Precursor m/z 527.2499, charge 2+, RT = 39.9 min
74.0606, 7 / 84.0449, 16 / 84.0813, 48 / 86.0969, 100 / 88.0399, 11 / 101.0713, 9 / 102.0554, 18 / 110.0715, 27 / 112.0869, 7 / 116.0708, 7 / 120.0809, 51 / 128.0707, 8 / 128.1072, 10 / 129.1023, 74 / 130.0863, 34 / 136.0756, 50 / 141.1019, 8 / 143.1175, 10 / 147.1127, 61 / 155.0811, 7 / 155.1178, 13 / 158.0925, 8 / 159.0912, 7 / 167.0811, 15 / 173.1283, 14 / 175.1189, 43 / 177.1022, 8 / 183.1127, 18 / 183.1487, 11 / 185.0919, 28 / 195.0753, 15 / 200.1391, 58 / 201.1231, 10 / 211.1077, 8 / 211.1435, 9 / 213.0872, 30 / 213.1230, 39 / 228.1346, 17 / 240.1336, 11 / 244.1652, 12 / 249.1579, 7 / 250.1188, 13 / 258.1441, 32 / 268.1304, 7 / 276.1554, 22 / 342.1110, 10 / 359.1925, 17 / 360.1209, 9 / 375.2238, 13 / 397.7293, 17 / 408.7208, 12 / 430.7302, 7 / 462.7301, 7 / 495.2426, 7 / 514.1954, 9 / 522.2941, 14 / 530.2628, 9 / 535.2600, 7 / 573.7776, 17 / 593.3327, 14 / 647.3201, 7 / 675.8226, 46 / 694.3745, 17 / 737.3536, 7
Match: (+26.02)-EGM(+15.99)TAFVEK (uncertain, 60%)
Precursor neutral mass: 1052.485 Da
Matched peaks: 74.0606: T immonium | 84.0449: E-H2O immonium | 84.0813: K-NH3 immonium | 102.0554: E immonium | 120.0809: F immonium | 128.0707: a1+ | 129.1023: y1-H2O+ | 130.0863: y1-NH3+ | 147.1127: y1+ | 185.0919: a2+ | 195.0753: b2-H2O+ | 213.0872: b2+ | 258.1441: y2-H2O+ | 276.1554: y2+ | 342.1110: b3-H2O+ | 360.1209: b3+ | 375.2238: y3+ | 514.1954: b5-H2O+ | 522.2941: y4+ | 593.3327: y5+ | 694.3745: y6+

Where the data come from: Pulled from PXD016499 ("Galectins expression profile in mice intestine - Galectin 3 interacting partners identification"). Taxon: Mus musculus. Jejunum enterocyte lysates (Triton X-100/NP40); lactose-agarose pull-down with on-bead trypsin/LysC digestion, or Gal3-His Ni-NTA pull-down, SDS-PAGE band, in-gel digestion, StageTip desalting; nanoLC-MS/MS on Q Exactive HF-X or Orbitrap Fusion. The sample: strain: C57BL/6; material: jejunum enterocytes. Digested with trypsin. Fragmentation technique: HCD.